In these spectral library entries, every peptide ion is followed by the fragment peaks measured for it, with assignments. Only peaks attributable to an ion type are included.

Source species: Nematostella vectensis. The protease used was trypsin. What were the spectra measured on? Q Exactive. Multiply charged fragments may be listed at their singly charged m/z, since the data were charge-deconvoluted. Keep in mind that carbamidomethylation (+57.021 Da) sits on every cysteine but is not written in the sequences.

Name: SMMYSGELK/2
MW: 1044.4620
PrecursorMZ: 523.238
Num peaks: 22
84.045 96 immonium E-H2O
84.081 260 immonium K-NH3
86.097 533 immonium L/I
101.108 41 immonium K
102.055 102 immonium E
104.053 466 immonium M
129.102 471 y1-H2O
130.086 238 y1-NH3
136.076 140 immonium Y
147.113 437 y1
191.085 999 a2
219.080 536 b2
258.145 61 y5-H2O^2+
260.197 171 y2
274.102 65 internal SGE
350.119 56 b3
387.187 41 internal SGEL
437.167 38 internal YSGE
446.259 61 y4
533.293 248 y5
696.356 348 y6
827.396 476 y7
Estimated confidence: confident